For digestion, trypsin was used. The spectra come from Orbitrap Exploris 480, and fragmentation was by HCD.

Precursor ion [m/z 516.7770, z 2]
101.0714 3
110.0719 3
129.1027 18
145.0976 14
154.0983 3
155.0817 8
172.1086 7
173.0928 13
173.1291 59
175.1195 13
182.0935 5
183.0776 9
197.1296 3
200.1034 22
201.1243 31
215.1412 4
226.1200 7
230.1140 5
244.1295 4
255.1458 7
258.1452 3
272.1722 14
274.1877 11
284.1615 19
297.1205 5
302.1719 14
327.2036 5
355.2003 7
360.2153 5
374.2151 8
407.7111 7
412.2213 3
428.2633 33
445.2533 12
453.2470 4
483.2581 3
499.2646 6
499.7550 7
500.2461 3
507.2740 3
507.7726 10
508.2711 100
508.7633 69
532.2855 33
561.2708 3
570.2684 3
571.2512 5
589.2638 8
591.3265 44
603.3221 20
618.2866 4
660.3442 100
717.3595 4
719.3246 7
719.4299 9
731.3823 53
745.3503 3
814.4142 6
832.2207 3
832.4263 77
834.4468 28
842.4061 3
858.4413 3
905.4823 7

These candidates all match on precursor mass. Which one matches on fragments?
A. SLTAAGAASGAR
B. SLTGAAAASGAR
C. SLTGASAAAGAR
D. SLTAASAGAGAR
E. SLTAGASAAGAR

The answer is SLTAGASAAGAR, option E.

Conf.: 0.99
Fragment matches: 660.34 y8; 832.43 y10; 173.13 a2; 731.38 y9; 532.29 y6; 201.12 b2; 603.32 y7; 284.16 b3-H2O; 145.10 TA-CO internal; 302.17 b3; 175.12 y1; 173.09 TA internal; 445.25 y5; 507.77 p-H2O++; 155.08 TA-H2O internal; 374.22 y4; 355.20 b4-H2O; 407.71 y10-H2O++; 814.41 y10-H2O; 230.11 TAG internal; 215.14 LT internal; 483.26 b6-H2O; 412.22 b5-H2O; 858.44 b11; 197.13 LT-H2O internal
Likely also present: QADKYGVPR/2 at m/z 517.28, with 200.10 b2; 272.17 y2; 428.26 y4; 591.33 y5; 834.45 y7; 905.48 y8